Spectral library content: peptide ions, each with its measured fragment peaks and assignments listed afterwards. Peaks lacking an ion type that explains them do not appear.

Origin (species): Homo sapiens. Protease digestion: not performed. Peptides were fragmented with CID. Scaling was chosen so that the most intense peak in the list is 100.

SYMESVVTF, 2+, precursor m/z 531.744
166.09[7] y1
173.13[3] internal-VT-CO
201.12[11] internal-VT
223.11[2] a2
251.10[2] b2
267.13[27] y2
348.19[2] y3-H2O
366.20[67] y3
382.14[2] b3
465.27[6] y4
511.19[20] b4
552.30[22] y5
598.22[8] b5
679.28[13] b6-H2O
681.34[2] y6
697.29[100] b6
778.35[6] b7-H2O
794.38[5] y7-H2O
796.35[37] b7
879.40[3] b8-H2O
897.40[19] b8
Chance of being right: 99%

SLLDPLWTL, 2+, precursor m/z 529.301
173.13[10] a2
201.12[11] b2
233.15[40] y2
314.21[7] b3
419.23[37] y3
429.23[90] b4
629.37[100] y5
639.37[49] b6
726.38[11] y6-H2O
744.40[12] y6
825.45[87] b7
839.47[22] y7-H2O
857.48[4] y7
926.50[27] b8
Chance of being right: 99%

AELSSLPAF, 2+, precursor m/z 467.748
166.09[8] y1
169.10[3] internal-PA
201.09[3] b2
237.12[2] y2
314.17[4] b3
334.18[100] y3
383.19[2] b4-H2O
401.20[8] b4
447.26[25] y4
470.22[3] b5-H2O
488.24[15] b5
534.29[9] y5
583.31[19] b6-H2O
601.32[88] b6
621.32[6] y6
698.37[2] b7
734.41[4] y7
751.40[3] b8-H2O
769.41[17] b8
Chance of being right: 99%

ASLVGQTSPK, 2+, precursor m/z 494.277
159.08[1] b2
185.16[2] internal-LV-CO
213.16[1] internal-LV
226.15[3] y2-H2O
244.17[8] y2
254.15[26] b3-H2O
272.16[12] b3
300.19[1] internal-SLV
331.20[17] y3
343.23[18] a4
353.22[2] b4-H2O
358.70[2] y7(2+)
371.23[30] b4
406.24[2] y8-H2O(2+)
410.24[2] b5-H2O
415.24[47] y8(2+)
428.25[4] b5
432.25[7] y4
458.76[4] y9(2+)
538.30[2] b6-H2O
556.31[3] b6
560.30[7] y5
599.32[5] y6-H2O
617.33[100] y6
639.35[4] b7-H2O
640.34[3] b7-NH3
657.36[9] b7
698.38[2] y7-H2O
716.39[50] y7
726.38[4] b8-H2O
727.37[3] b8-NH3
744.39[7] b8
829.48[9] y8
Chance of being right: 99%